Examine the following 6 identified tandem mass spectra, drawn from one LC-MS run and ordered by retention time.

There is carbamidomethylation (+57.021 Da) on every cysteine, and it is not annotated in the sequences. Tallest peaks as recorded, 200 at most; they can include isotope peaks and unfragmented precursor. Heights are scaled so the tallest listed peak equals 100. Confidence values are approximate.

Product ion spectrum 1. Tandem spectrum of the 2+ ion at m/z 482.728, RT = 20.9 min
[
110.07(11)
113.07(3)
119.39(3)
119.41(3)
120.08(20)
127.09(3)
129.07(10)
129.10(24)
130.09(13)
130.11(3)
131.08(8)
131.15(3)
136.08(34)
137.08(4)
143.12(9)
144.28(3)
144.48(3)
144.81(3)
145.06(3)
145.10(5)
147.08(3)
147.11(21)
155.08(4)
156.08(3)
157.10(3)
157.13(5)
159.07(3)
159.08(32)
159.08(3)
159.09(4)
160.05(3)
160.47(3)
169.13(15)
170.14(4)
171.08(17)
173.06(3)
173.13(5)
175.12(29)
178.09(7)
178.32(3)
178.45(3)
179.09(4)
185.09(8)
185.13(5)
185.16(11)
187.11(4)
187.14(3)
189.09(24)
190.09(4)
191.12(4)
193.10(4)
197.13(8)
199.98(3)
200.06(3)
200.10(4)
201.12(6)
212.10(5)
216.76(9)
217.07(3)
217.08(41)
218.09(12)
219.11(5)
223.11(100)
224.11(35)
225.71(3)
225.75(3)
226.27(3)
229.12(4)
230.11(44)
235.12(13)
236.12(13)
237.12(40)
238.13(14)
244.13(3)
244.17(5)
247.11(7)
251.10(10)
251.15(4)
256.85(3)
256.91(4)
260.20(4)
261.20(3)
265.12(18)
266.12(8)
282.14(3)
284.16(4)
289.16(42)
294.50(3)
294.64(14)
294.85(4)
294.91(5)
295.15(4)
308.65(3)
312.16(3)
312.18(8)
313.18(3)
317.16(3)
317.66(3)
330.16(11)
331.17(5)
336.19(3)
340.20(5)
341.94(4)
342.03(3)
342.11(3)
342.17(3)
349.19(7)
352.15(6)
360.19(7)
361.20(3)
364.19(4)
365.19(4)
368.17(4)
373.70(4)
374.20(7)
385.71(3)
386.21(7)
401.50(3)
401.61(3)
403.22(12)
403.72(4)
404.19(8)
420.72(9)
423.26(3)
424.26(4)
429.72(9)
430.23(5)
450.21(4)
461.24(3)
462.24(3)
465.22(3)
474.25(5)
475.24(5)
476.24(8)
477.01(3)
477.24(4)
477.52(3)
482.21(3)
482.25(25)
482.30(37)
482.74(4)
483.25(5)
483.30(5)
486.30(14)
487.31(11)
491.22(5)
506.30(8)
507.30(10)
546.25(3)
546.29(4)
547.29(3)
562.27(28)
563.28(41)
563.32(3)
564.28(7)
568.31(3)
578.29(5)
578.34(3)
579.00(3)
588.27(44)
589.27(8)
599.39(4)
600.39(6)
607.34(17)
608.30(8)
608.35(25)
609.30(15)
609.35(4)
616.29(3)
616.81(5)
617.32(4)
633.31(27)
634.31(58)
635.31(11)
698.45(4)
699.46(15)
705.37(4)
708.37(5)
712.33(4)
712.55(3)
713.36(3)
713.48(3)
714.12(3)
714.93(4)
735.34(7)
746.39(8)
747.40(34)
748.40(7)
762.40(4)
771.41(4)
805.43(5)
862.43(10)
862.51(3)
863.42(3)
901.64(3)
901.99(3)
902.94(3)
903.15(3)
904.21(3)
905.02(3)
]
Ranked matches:
1) TGAFPSN(deam)NR	probable, 95%
Peak identities: 120.08 (immonium F), 131.08 (a2+), 159.08 (b2+), 175.12 (y1+), 212.10 (b3-H2O+), 230.11 (b3+), 289.16 (y2+), 294.64 (y5++), 368.17 (y6++), 404.19 (y3+), 491.22 (y4+), 588.27 (y5+), 589.27 (y5+ isotope), 735.34 (y6+)

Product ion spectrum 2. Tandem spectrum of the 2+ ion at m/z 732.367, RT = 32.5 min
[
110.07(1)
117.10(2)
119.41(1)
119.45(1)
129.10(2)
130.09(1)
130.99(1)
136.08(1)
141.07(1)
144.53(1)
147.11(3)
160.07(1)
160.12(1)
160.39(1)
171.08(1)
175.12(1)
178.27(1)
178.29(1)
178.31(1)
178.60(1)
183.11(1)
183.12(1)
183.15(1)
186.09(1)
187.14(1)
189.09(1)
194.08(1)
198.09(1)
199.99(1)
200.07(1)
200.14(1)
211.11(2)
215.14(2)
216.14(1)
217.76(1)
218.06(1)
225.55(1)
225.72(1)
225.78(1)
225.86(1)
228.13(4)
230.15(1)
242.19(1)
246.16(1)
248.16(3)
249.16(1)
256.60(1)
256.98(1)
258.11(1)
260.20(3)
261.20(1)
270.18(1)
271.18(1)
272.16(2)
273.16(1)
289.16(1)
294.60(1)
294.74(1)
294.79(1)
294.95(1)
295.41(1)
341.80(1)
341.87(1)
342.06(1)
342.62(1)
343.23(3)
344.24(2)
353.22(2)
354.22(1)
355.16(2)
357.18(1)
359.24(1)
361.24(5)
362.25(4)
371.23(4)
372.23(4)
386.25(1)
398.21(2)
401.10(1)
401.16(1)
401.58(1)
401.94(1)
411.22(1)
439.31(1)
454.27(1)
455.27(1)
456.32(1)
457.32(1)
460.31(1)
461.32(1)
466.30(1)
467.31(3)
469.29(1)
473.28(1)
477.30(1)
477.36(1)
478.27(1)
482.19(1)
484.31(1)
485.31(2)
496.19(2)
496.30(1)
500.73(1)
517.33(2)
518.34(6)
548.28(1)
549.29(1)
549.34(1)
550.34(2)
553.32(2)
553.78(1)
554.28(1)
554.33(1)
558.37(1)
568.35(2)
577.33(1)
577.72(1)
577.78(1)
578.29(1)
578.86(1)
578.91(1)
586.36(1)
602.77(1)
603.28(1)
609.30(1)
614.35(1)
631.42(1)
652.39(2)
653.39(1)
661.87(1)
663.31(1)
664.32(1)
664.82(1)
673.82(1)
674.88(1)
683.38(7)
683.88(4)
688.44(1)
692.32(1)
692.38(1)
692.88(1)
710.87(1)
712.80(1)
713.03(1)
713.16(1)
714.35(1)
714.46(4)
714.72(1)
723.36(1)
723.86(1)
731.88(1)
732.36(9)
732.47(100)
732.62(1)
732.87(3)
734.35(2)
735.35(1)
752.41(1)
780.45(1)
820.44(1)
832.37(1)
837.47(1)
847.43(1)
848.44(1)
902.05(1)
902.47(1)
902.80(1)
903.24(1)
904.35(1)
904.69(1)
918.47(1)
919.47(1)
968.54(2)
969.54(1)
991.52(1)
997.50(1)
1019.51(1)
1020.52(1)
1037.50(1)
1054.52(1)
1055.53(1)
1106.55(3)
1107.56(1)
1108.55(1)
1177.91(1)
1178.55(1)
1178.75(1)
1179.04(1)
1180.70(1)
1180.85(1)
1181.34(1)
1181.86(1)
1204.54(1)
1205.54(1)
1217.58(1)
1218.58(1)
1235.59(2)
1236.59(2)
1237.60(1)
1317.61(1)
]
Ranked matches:
1) VQESTAIADHYTK at M+1	secure, 99%
Peak identities: 110.07 (immonium H), 129.10 (y1-H2O+), 130.09 (y1-NH3+), 136.08 (immonium Y), 147.11 (y1+), 200.14 (a2+), 211.11 (b2-NH3+), 228.13 (b2+), 230.15 (y2-H2O+), 248.16 (y2+), 249.16 (y2+ isotope), 357.18 (b3+), 411.22 (y3+), 548.28 (y4+), 549.29 (y4+ isotope), 553.78 (y10++), 554.28 (y10++ isotope), 609.30 (y11-H2O++), 663.31 (y5+), 664.32 (y5+ isotope), 723.36 (p-NH3++), 723.86 (p-NH3++ isotope), 734.35 (y6+), 735.35 (y6+ isotope), 847.43 (y7+), 848.44 (y7+ isotope), 918.47 (y8+), 919.47 (y8+ isotope), 1019.51 (y9+), 1020.52 (y9+ isotope), 1106.55 (y10+), 1107.56 (y10+ isotope), 1217.58 (y11-H2O+), 1218.58 (y11-H2O+ isotope), 1235.59 (y11+), 1236.59 (y11+ isotope), 1237.60 (y11+ 2nd isotope)

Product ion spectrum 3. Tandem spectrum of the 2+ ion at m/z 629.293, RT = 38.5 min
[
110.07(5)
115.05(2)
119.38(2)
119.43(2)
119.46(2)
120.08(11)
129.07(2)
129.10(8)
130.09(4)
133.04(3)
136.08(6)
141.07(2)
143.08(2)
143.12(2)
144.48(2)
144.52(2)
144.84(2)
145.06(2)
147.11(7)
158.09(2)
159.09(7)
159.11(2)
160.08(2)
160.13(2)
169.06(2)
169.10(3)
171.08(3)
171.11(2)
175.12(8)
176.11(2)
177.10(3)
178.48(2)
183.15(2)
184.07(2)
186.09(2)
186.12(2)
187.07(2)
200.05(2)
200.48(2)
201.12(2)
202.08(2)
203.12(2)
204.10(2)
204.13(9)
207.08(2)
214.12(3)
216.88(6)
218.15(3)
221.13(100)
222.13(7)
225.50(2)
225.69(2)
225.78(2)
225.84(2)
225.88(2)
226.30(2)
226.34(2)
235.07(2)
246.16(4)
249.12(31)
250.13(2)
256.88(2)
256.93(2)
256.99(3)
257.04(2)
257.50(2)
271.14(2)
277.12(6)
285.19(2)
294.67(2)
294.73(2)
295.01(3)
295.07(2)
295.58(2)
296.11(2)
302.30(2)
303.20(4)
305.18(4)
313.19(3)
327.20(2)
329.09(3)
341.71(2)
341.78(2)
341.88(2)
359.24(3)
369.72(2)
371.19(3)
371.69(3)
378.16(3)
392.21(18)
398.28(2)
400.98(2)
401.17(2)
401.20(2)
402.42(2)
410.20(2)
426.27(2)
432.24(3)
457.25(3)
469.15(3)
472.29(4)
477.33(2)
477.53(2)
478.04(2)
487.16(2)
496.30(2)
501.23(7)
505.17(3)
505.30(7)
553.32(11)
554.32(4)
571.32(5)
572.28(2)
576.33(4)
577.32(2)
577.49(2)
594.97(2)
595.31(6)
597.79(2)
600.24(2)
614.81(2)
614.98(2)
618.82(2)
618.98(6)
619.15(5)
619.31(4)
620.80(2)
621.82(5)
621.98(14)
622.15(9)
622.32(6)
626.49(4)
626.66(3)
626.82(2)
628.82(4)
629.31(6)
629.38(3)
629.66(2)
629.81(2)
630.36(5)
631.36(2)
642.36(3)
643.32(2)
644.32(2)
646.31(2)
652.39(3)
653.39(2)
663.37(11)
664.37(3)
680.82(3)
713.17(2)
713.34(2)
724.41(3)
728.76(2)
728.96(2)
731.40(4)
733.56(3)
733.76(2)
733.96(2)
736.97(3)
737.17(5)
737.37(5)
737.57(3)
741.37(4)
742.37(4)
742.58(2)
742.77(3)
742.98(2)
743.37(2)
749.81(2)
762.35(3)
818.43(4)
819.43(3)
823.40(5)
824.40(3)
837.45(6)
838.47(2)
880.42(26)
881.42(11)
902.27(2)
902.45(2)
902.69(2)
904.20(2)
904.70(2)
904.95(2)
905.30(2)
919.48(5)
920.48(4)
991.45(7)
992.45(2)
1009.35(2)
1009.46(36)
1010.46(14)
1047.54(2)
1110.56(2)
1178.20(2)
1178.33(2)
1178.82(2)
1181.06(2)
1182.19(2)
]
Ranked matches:
1) TFEGCSAISSAK	secure, 99%
Termini: one end was not made by the enzyme
Peak identities: 120.08 (immonium F), 129.10 (y1-H2O+), 130.09 (y1-NH3+), 133.04 (immonium C(cam)), 147.11 (y1+), 169.06 (int EG-H2O), 187.07 (int EG), 201.12 (y2-NH3+), 218.15 (y2+), 221.13 (a2+), 222.13 (a2+ isotope), 249.12 (b2+), 250.13 (b2+ isotope), 277.12 (int FE), 305.18 (y3+), 378.16 (b3+), 392.21 (y4+), 505.30 (y5+), 576.33 (y6+), 663.37 (y7+), 664.37 (y7+ isotope), 823.40 (y8+), 824.40 (y8+ isotope), 880.42 (y9+), 881.42 (y9+ isotope), 991.45 (y10-H2O+), 992.45 (y10-H2O+ isotope), 1009.46 (y10+), 1010.46 (y10+ isotope)

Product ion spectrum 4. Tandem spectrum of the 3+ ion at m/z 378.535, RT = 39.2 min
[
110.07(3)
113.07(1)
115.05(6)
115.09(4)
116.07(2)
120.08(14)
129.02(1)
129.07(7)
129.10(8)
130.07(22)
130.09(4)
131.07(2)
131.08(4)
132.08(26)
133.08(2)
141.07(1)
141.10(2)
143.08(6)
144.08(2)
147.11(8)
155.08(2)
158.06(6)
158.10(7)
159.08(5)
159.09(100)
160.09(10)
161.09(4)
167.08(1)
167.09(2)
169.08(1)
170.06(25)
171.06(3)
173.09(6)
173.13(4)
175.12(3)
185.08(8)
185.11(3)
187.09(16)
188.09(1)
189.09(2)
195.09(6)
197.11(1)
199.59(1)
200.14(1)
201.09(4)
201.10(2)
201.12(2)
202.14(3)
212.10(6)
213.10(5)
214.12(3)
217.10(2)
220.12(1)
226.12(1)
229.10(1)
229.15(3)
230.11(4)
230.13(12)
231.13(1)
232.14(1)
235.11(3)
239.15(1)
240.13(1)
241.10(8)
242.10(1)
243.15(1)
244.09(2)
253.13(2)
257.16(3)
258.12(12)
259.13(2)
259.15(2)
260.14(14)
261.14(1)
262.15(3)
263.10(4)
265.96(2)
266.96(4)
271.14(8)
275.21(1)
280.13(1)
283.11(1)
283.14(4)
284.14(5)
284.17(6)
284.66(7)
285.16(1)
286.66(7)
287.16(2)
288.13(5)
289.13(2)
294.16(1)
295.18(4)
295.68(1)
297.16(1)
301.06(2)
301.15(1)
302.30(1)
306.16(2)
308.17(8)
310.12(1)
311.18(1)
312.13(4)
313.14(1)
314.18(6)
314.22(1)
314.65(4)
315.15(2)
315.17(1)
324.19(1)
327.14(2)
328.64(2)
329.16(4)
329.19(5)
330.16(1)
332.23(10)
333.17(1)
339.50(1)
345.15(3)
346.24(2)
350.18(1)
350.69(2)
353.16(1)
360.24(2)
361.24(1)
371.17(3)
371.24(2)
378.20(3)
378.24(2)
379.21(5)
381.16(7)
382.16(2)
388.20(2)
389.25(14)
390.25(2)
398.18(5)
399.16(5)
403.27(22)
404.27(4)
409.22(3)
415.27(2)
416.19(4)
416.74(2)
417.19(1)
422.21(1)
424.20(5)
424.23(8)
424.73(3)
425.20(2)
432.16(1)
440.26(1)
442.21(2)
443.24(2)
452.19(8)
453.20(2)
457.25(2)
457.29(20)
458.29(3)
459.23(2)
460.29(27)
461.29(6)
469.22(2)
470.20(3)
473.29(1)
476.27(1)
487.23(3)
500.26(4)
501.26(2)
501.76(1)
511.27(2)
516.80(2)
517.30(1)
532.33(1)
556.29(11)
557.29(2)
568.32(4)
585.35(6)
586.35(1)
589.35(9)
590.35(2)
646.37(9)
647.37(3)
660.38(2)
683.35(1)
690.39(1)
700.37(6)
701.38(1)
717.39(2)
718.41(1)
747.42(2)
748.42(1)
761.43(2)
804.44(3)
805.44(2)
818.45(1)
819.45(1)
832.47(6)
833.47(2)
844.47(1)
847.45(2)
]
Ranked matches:
1) WAASAWAK(gg)K at M+1	secure, 98%
Peak identities: 129.10 (y1-H2O+), 130.09 (y1-NH3+), 147.11 (y1+), 159.09 (immonium W), 160.09 (immonium W isotope), 212.10 (int AAS-H2O), 230.11 (int AAS), 230.13 (a2+), 231.13 (a2+ isotope), 258.12 (b2+), 259.13 (b2+ isotope), 301.15 (int AASA), 315.17 (y4-NH3++), 327.14 (int SAW-H2O), 329.16 (b3+), 330.16 (b3+ isotope), 345.15 (int SAW), 350.69 (y5-NH3++), 371.24 (y2-H2O+), 388.20 (a4+), 389.25 (y2+), 390.25 (y2+ isotope), 398.18 (b4-H2O+), 416.19 (b4+), 417.19 (b4+ isotope), 459.23 (a5+), 460.29 (y3+), 461.29 (y3+ isotope), 469.22 (b5-H2O+), 487.23 (b5+), 500.26 (int WAK(gg)), 501.26 (int WAK(gg) isotope), 646.37 (y4+), 647.37 (y4+ isotope), 700.37 (y5-NH3+), 701.38 (y5-NH3+ isotope), 804.44 (y6+), 805.44 (y6+ isotope)

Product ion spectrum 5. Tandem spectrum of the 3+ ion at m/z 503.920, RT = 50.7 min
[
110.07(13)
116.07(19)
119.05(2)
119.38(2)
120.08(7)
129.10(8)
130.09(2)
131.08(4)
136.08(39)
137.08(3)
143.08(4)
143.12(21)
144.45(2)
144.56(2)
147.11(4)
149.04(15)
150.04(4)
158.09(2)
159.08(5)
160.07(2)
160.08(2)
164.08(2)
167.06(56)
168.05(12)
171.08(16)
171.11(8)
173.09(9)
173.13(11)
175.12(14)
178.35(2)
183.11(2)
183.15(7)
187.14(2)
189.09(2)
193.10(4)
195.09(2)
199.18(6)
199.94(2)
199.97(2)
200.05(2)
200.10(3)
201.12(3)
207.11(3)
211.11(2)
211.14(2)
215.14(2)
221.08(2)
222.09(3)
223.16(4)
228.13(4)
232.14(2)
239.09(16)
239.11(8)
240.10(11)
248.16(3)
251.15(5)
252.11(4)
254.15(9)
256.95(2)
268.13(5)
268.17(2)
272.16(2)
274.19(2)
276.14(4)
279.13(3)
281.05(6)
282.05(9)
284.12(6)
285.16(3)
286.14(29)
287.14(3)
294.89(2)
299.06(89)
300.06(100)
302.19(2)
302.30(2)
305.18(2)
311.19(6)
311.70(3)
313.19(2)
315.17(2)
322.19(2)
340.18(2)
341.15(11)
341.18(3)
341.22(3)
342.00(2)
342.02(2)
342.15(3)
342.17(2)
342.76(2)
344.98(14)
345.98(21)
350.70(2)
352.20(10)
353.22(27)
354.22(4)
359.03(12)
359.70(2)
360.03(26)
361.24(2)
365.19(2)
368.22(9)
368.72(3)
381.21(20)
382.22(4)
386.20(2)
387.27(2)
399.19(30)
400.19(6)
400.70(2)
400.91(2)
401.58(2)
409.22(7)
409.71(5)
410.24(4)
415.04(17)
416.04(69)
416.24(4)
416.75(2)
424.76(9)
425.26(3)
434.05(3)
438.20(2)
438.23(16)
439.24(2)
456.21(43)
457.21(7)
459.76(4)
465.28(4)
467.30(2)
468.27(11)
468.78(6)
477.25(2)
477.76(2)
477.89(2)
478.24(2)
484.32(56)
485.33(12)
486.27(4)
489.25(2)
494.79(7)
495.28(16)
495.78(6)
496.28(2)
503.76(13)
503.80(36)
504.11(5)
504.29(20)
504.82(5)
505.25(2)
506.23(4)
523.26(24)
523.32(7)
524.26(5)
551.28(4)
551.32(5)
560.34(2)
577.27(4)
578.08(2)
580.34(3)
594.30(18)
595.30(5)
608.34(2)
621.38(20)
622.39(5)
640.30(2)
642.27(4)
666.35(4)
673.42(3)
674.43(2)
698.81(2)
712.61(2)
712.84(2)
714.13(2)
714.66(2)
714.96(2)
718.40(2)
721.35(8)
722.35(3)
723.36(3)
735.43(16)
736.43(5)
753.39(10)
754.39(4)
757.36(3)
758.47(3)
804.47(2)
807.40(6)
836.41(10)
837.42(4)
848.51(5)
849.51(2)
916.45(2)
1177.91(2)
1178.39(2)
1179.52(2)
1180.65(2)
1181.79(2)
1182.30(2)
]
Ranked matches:
1) THILSSGGYANSFR	probable, 95%
Termini: one end was not made by the enzyme
Peak identities: 110.07 (immonium H), 120.08 (immonium F), 136.08 (immonium Y), 137.08 (immonium Y isotope), 158.09 (y1-NH3+), 175.12 (y1+), 239.11 (b2+), 322.19 (y2+), 352.20 (b3+), 399.19 (y7-NH3++), 409.22 (y3+), 465.28 (b4+), 505.25 (y4-H2O+), 506.23 (y4-NH3+), 523.26 (y4+), 524.26 (y4+ isotope), 577.27 (y5-NH3+), 594.30 (y5+), 595.30 (y5+ isotope), 753.39 (b8+), 754.39 (b8+ isotope), 757.36 (y6+), 916.45 (b9+)

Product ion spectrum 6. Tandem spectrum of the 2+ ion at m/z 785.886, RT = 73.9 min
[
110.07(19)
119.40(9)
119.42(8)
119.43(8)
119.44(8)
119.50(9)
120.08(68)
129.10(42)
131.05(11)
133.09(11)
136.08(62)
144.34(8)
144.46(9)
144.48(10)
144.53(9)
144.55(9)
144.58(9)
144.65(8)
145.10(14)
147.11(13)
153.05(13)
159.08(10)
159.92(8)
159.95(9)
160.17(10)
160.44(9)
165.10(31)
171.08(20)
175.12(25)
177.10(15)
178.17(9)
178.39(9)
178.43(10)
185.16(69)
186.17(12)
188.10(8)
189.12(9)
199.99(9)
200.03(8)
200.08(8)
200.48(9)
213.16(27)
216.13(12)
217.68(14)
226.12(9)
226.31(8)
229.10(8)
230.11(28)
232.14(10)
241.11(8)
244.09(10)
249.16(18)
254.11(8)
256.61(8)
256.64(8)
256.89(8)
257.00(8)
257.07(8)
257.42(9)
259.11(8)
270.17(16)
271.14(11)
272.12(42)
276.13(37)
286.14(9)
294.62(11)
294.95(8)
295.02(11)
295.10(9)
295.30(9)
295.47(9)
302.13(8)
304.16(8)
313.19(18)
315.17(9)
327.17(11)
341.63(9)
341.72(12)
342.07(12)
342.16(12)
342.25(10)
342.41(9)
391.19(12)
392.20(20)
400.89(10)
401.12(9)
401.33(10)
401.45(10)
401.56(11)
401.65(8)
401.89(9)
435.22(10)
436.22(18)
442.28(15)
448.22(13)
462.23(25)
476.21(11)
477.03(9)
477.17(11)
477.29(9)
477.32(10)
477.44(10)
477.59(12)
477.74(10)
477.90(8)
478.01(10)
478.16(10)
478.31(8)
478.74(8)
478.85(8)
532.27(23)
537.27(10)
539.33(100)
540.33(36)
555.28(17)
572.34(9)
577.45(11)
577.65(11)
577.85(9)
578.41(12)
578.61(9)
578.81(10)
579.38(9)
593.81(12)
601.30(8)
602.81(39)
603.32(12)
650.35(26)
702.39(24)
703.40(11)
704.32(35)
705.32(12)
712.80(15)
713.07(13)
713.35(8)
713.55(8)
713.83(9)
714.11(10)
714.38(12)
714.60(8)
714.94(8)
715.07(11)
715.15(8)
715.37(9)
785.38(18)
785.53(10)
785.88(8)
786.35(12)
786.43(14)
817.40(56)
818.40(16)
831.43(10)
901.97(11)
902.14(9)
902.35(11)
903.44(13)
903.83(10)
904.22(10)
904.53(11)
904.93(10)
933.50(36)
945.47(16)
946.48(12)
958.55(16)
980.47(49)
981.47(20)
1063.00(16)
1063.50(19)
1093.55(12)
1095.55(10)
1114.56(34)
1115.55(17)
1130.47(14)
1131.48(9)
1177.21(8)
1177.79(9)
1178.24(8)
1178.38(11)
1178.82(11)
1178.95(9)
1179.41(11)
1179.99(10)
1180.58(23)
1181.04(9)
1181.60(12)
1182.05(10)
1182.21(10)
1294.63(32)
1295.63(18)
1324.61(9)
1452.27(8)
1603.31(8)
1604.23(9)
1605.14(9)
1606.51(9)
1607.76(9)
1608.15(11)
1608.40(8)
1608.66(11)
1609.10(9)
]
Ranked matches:
1) FQNSLYLGDVEER at M+1	secure, 99%
Peak identities: 120.08 (immonium F), 136.08 (immonium Y), 175.12 (y1+), 259.11 (b2-NH3+), 272.12 (int GDV), 276.13 (b2+), 286.14 (int LGD), 304.16 (y2+), 315.17 (int NSL), 532.27 (y4+), 704.32 (y6+), 705.32 (y6+ isotope), 785.38 (p++), 785.88 (p++ isotope), 817.40 (y7+), 818.40 (y7+ isotope), 980.47 (y8+), 981.47 (y8+ isotope), 1093.55 (y9+), 1180.58 (y10+), 1294.63 (y11+), 1295.63 (y11+ isotope)

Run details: Derived from Phaffia rhodozyma. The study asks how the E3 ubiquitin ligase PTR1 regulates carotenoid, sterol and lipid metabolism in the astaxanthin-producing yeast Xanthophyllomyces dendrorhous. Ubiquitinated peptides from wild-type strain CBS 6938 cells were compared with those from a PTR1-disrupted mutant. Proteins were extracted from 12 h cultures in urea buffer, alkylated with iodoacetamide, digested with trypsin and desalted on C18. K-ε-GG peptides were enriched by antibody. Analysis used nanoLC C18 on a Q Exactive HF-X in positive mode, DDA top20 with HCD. The sample: strain: CBS 6938; material: cells; time: 12 h culture; extract: K-ε-GG ubiquitin remnant peptide enrichment. Protease used: trypsin. Fragmentation: HCD; instrument: Q Exactive HF-X.